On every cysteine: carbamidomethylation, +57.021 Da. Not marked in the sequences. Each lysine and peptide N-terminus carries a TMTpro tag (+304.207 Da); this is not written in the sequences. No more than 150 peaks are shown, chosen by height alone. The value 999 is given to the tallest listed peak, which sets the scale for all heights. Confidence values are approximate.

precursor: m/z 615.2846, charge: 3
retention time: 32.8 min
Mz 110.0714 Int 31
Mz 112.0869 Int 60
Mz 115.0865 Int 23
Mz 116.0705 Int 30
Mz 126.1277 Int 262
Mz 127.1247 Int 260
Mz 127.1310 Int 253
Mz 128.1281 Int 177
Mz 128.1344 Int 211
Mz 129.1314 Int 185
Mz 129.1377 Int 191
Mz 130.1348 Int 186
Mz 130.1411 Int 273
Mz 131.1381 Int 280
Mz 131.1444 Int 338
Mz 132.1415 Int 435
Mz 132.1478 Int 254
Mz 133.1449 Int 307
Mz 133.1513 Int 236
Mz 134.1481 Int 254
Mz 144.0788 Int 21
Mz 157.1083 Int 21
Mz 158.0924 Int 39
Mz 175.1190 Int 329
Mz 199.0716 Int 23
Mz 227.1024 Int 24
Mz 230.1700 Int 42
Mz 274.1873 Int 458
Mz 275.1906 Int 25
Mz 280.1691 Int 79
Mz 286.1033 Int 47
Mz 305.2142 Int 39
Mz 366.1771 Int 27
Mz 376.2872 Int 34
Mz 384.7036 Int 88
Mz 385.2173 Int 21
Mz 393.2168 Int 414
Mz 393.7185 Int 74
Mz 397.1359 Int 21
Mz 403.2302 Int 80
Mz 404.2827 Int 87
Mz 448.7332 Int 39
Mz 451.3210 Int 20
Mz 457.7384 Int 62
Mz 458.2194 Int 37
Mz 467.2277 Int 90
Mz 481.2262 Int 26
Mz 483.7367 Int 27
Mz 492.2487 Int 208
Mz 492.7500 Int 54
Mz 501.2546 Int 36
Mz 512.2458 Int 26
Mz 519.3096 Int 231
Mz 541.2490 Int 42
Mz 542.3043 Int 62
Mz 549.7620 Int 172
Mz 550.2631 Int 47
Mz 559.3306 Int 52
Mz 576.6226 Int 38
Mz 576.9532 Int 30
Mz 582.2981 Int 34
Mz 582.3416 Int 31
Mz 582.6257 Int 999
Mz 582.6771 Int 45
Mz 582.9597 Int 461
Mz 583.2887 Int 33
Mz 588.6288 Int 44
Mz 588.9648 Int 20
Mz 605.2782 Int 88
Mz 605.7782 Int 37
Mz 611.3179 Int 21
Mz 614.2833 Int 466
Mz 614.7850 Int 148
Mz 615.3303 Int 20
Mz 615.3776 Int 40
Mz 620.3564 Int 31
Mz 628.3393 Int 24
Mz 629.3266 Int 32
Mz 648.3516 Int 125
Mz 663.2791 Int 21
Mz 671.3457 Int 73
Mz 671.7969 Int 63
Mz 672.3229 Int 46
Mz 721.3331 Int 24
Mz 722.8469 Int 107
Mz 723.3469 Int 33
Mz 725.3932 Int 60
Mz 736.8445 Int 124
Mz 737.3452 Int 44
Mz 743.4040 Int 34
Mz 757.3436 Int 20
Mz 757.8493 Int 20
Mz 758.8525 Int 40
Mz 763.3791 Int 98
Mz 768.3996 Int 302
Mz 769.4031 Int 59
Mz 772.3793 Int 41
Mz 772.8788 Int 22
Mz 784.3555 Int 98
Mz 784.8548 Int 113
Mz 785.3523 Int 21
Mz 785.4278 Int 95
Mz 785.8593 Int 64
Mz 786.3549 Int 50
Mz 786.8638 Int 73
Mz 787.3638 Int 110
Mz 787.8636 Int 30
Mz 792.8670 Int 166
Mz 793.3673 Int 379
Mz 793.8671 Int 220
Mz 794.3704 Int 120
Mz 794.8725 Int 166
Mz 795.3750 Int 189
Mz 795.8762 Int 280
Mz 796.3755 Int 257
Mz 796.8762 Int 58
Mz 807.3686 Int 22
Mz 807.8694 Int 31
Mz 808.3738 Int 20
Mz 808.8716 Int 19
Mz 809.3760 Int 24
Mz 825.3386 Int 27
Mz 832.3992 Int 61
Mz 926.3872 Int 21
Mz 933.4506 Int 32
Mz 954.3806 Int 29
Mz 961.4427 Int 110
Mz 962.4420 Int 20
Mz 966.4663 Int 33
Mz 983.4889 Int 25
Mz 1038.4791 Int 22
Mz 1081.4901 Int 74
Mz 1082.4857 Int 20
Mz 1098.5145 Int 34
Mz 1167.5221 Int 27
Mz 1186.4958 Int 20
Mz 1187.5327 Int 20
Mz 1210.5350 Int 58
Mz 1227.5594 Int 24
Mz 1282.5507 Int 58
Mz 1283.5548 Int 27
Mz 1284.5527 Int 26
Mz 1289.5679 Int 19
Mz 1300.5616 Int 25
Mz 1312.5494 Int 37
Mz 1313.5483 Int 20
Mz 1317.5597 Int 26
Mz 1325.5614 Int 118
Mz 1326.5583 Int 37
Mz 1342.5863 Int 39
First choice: VDEDS[Phospho]EPEREVR, probability 99%
Mods: phosphorylation on S5; Molecular formula: C66[13C]7H120N19[15N]2O32P; Calculated monoisotopic mass: 1842.8321 Da; Precursor error: -0.1 ppm; Intensity explained: 65%; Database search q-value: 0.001; Precursor neutral mass: 1842.832 Da; Cleavage: one end was not made by the enzyme; Residues the ladder does not order: P7-E8
Peak identities: y(1) at 175.1190, y(2) at 274.1873, y(3) at 403.2302, y(4) at 559.3306, y(4)²⁺ at 280.1691, y(6) at 785.4278, y(6)²⁺ at 393.2168, y(7)²⁺ at 457.7384, b(1) at 404.2827, b(2) at 519.3096, b(3) at 648.3516, b(4) at 763.3791, y(1)-H2O at 157.1083, y(1)-NH3 at 158.0924, y(3)-H2O at 385.2173, y(4)-NH3 at 542.3043, y(5)-NH3 at 671.3457, y(6)-NH3 at 768.3996, y(6)-NH3²⁺ at 384.7036, y(7)-H2O²⁺ at 448.7332, y(8)-H3PO4 at 983.4889, y(8)-H3PO4²⁺ at 492.2487, y(9)-H3PO4 at 1098.5145, y(9)-H3PO4²⁺ at 549.7620, y(10)-H3PO4 at 1227.5594, y(11)-H3PO4 at 1342.5863, y(11)-H3PO4²⁺ at 671.7969, b(5)-H3PO4 at 832.3992, b(6)-H3PO4 at 961.4427, b(8)-H3PO4 at 1187.5327, b(9)-H3PO4²⁺ at 672.3229, b(10)-H3PO4²⁺ at 736.8445, a(1) at 376.2872, a(3) at 620.3564, p-H3PO4³⁺ at 582.6257, internal EP at 227.1024, internal EPER at 512.2458, internal PEREV at 611.3179, immonium R-NH3 at 112.0869, intact tag at 305.2142, reporter at 126.1277, reporter at 127.1247, reporter at 127.1310, reporter at 128.1281, reporter at 128.1344, reporter at 129.1314, reporter at 129.1377, reporter at 130.1348, reporter at 130.1411, reporter at 131.1381, reporter at 131.1444, reporter at 132.1415, reporter at 132.1478, reporter at 133.1449, reporter at 133.1513, reporter at 134.1481, y(2) iso1 at 275.1906, y(6)²⁺ iso1 at 393.7185, y(8)-H3PO4²⁺ iso1 at 492.7500, y(9)-H3PO4²⁺ iso1 at 550.2631, p-H3PO4³⁺ iso1 at 582.9597, p-H3PO4³⁺ iso2 at 583.2887, b(10)-H3PO4²⁺ iso1 at 737.3452, y(6)-NH3 iso1 at 769.4031, b(6)-H3PO4 iso1 at 962.4420

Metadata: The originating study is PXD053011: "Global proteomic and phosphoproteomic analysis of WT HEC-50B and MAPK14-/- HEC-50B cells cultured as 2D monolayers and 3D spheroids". Material from Homo sapiens was analysed. Experimental condition: strain: HEC-50B; material: cells; time: 12 days culture; extract: phosphopeptides (Fe-NTA enrichment); mixed conditions: wild type and MAPK14 knockout, 2D monolayer and 3D spheroid; fraction: 1. Proteins were cut into peptides with trypsin. Fragment spectra were generated by HCD and measured on Orbitrap Exploris 480.